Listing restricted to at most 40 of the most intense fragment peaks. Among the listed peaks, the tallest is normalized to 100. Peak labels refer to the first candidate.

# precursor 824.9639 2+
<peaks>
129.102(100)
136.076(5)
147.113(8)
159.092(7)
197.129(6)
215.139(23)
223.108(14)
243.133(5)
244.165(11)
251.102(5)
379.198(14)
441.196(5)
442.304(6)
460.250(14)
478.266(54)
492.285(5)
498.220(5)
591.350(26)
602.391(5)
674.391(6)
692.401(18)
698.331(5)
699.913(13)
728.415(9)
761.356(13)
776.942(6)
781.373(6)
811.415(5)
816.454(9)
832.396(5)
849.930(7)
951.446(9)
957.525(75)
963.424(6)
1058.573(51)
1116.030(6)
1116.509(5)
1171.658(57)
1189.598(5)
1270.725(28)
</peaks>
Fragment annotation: 129.102 [y1-H2O], 136.076 [imm. Y], 147.113 [y1], 197.129 [int. LT-H2O], 215.139 [int. LT], 223.108 [a2], 251.102 [b2], 379.198 [b3], 442.304 [y4-H2O], 460.250 [b4-H2O], 478.266 [b4], 498.220 [int. PEEAA], 591.350 [b5], 602.391 [y6], 674.391 [b6-H2O], 692.401 [b6], 699.913 [y13++], 816.454 [prec-NH3++], 957.525 [y9], 1058.573 [y10], 1171.658 [y11], 1270.725 [y12]
Suggested sequence: SYKVLTPEEAASLIK
Match probability: 99%
Elemental formula: C75H125N17O24; Mass error: +3.0 ppm; Intensity explained: 82%; Source protein: Succinate CoA transferase (Amuc_0206, B2UMA1); Position in protein: 2-16; Organism: Akkermansia muciniphila; Measured neutral mass: 1647.913 Da

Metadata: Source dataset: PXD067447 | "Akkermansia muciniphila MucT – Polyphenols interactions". The sample is from Akkermansia muciniphila ATCC BAA-835. Sample details: strain: MucT (ATCC BAA-835); material: cells; medium: basal medium; treatment: vehicle control; time: 12 h. Enzyme used for proteolysis: trypsin. Tandem mass spectra were obtained on Orbitrap Exploris 480 by means of HCD fragmentation.